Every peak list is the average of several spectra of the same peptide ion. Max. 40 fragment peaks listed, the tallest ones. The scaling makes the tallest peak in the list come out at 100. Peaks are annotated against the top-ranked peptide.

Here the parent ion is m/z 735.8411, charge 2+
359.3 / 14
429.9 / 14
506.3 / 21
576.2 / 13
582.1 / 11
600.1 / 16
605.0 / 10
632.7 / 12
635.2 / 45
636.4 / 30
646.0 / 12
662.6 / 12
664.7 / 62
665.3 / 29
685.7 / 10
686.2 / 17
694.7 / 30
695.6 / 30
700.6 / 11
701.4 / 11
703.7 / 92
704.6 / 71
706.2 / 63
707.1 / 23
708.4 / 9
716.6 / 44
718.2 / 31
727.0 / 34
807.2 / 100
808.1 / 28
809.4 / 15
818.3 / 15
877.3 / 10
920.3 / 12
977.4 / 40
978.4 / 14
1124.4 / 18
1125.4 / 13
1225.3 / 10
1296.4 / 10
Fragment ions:
- 359.3: y3 +LAR
- 506.3: y4 +M[Oxidation]
- 635.2: y5 +E
- 706.2: y6 +A
- 807.2: y7 +T
- 920.3: y8 +L
- 977.4: y9 +G
- 1124.4: y10 +M[Oxidation]
- 664.7: y12^2+ +GM[Oxidation]
- 700.6: y13^2+ +A
- 1225.3: b12
- 1296.4: b13 +A
- 818.3: b9-H2O
- 727.0: precursor-H2O^2+
- 707.1: y6 M+1
- 808.1: y7 M+1
- 978.4: y9 M+1
- 1125.4: y10 M+1
Hits:
#1 AAGM[Oxidation]M[Oxidation]GLTAEM[Oxidation]LAR | 99%
Mods: oxidation on M4, oxidation on M5 and oxidation on M11 | Elemental formula: C58H103N17O21S3 | Calculated mass: 1469.6677 Da | Matched intensity: 50% | Protein: 3-ketoacyl-CoA thiolase FadA (fadA, P21151) | Protein's organism: Escherichia coli

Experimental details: The origin of the sample is Escherichia coli. How were the ions fragmented? By CID. Low-resolution MS/MS; allow 0.5 m/z on fragment masses.